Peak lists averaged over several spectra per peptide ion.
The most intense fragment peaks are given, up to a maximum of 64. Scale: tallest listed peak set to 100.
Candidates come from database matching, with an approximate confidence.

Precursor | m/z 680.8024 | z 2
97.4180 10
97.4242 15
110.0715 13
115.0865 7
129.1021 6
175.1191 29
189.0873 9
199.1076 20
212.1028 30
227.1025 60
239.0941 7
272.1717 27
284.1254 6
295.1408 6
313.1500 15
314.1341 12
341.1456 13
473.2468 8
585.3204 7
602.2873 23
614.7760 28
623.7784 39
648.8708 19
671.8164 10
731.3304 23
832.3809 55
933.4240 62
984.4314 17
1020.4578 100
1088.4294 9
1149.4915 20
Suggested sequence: GGPESTTEENSPR - 99%
Molecular formula: C53H85N17O25; Bonds covered: 10 of 12; Residues the ladder does not order: N10-S11
Annotated peaks:
97.4180 10 unassigned
97.4242 15 unassigned
110.0715 13 unassigned
115.0865 7 unassigned
129.1021 6 unassigned
175.1191 29 y1
189.0873 9 internal-ST
199.1076 20 internal-PE-CO
212.1028 30 b3
227.1025 60 internal-PE
239.0941 7 unassigned
272.1717 27 y2
284.1254 6 internal-GPE
295.1408 6 unassigned
313.1500 15 a4
314.1341 12 internal-PES
341.1456 13 b4
473.2468 8 y4
585.3204 7 unassigned
602.2873 23 y5
614.7760 28 y11-H2O 2+
623.7784 39 y11 2+
648.8708 19 unassigned
671.8164 10 unassigned
731.3304 23 y6
832.3809 55 y7
933.4240 62 y8
984.4314 17 unassigned
1020.4578 100 y9
1088.4294 9 unassigned
1149.4915 20 y10

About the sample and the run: Organism: Escherichia coli. Fragmentation by HCD.